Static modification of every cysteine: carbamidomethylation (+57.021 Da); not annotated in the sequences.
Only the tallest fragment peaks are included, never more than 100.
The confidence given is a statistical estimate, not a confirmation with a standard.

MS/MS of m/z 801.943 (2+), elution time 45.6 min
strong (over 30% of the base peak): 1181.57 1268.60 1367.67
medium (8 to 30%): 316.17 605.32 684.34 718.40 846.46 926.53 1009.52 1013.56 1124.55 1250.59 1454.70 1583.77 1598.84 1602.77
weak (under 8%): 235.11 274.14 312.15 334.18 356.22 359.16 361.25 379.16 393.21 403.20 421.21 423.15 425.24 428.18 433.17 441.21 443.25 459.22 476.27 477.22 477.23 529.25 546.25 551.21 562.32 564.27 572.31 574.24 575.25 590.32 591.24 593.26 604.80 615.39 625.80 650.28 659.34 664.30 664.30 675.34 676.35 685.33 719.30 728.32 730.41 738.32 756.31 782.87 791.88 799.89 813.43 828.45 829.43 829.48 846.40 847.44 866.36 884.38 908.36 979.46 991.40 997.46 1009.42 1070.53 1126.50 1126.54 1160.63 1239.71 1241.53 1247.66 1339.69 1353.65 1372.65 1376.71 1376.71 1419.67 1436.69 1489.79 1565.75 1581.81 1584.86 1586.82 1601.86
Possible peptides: {"IIESFSPVDGNLIAK": "90%"}
Modified residues: none; Elemental formula: C73H119N17O23; Theoretical neutral mass: 1601.8665 Da; Intensity explained: 11%; Bond coverage: 9 of 14; Residues whose order the peaks leave open: G10-K15
Ion assignments: 615.39 (y6), 730.41 (y7), 829.48 (y8), 926.53 (y9), 1013.56 (y10), 1160.63 (y11), 1247.66 (y12), 1376.71 (y13), 1489.79 (y14), 356.22 (b3), 443.25 (b4), 590.32 (b5), 425.24 (b4-H2O), 572.31 (b5-H2O), 659.34 (b6-H2O), 562.32 (a5)

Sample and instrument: Derived from Chryseobacterium nematophagum. Recorded for this sample: material: culture supernatant (secreted proteins); time: overnight culture; extract: TCA precipitation. Digestion protease: trypsin. Instrument for these spectra: timsTOF HT.